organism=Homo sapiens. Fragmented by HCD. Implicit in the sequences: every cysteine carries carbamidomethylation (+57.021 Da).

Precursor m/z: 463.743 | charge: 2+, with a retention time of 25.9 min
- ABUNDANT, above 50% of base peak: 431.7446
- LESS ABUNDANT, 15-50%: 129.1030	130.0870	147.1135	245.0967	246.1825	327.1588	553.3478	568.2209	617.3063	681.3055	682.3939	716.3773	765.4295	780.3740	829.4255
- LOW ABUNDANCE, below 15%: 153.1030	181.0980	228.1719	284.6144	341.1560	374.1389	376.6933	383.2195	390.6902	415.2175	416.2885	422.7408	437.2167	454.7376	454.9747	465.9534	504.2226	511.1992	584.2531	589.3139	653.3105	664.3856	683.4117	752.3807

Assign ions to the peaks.
129.1030 = y1-H2O, 130.0870 = y1-NH3, 147.1135 = y1, 181.0980 = b2-CH4SO, 228.1719 = y2-H2O, 245.0967 = b2, 246.1825 = y2, 284.6144 = b5++, 341.1560 = b6++, 374.1389 = b3, 383.2195 = y7-CH4SO++, 390.6902 = b7++, 415.2175 = y7++, 416.2885 = y4, 431.7446 = prec-CH4SO++, 437.2167 = internal-EHGI, 454.7376 = prec-H2O++, 504.2226 = b5-CH4SO, 511.1992 = b4, 553.3478 = y5, 568.2209 = b5, 617.3063 = b6-CH4SO, 653.3105 = a6, 664.3856 = y6-H2O, 681.3055 = b6, 682.3939 = y6, 716.3773 = b7-CH4SO, 752.3807 = a7, 765.4295 = y7-CH4SO, 780.3740 = b7, 829.4255 = y7

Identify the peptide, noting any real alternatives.
PM[Oxidation]EHGIVK - 99%

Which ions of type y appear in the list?
y1, y2, y4, y5, y6 and y7.